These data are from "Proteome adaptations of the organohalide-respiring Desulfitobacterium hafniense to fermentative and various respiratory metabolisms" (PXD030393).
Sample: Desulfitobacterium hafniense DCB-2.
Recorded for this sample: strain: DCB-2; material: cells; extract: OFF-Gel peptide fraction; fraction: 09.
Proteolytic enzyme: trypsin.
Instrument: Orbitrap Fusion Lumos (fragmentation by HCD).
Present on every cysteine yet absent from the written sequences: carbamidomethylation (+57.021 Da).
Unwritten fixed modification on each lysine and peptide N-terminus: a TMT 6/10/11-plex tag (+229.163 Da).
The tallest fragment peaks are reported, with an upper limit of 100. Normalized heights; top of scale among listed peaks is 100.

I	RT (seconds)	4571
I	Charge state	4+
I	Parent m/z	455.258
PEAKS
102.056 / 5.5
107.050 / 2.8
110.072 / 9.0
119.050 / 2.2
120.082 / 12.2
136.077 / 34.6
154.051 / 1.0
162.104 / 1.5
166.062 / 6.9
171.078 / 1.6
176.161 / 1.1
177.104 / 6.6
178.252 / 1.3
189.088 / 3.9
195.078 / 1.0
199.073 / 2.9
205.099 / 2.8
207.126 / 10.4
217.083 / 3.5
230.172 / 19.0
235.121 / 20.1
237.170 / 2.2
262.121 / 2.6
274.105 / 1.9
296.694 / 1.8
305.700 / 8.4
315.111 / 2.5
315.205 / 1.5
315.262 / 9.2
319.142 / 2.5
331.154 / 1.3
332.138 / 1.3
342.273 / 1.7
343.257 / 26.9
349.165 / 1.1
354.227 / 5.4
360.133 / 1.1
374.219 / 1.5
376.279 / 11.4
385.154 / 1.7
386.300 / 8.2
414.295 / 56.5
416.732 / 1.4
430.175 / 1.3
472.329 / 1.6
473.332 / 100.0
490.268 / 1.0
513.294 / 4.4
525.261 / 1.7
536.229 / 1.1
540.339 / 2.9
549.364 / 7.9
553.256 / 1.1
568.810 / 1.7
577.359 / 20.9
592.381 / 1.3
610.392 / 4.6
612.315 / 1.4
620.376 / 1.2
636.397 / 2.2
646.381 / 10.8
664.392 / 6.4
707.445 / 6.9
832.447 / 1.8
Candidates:
1. LAYSEGFNPHPK	0.99
Modifications: only the fixed ones
Chemical formula: C79[13C]8H130N18[15N]2O22
Matched intensity: 90%
Cleavages seen: 9 of 11
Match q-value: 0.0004
Source protein: Radical sam protein, putative (Dhaf_4340, B8FUS5)
Organism: Desulfitobacterium hafniense
Precursor neutral mass: 1817.003 Da
Order taken from the database: G6-N8
Assigned peaks:
102.056 E immonium
110.072 H immonium
120.082 F immonium
136.077 Y immonium
177.104 internal GF-28
189.088 internal SE-28
199.073 internal SE-18
205.099 internal GF
207.126 internal PH-28
217.083 internal SE
230.172 cleaved tag
235.121 internal PH
237.170 y2(2+)
262.121 internal FN
274.105 internal SEG
305.700 y3(2+)
315.262 a1
319.142 internal GFN
343.257 b1
349.165 internal NPH
354.227 y4(2+)
376.279 y1
386.300 a2
414.295 b2
473.332 y2
513.294 y7(2+)
549.364 a3
568.810 y8-18(2+)
577.359 b3
592.381 y3-18
610.392 y3
636.397 a4
646.381 b4-18
664.392 b4
707.445 y4
832.447 b6-18